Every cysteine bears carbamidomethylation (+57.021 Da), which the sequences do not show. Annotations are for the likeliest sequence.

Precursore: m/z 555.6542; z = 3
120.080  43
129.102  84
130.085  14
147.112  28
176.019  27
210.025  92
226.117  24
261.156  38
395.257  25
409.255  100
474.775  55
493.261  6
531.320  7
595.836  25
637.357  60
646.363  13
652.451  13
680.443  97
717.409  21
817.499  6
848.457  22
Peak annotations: 129.102: y1-18, 130.085: y1-17, 147.112: y1, 261.156: y2, 409.255: b7^2+, 474.775: b8^2+, 493.261: y8^2+, 531.320: b9^2+, 595.836: b10^2+, 637.357: b11-18^2+, 646.363: b11^2+, 652.451: a6, 680.443: b6, 717.409: y6, 817.499: b7, 848.457: y7
Interpretation: TIRIPVHMIETINK (0.99)
Calculated mass: 1663.9443 Da
Precursor error: -2.1 ppm
Matched intensity: 74%
Bonds covered: 8 of 13
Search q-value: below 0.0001
Protein match: RNA polymerase sigma factor RpoD (rpoD, P52327)
Observed mass: 1663.941 Da
Order not fixed by the main ion series: T1-V6

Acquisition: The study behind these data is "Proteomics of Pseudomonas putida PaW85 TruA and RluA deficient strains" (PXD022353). Taxon: Pseudomonas putida KT2440. Recorded for this sample: strain: PaW85 (KT2440 isogenic); material: whole cells; genotype: rluA deletion; medium: M9 glucose + casamino acids; time: mid-log phase. Digestion enzyme: trypsin. Tandem mass spectra were obtained on LTQ Orbitrap XL.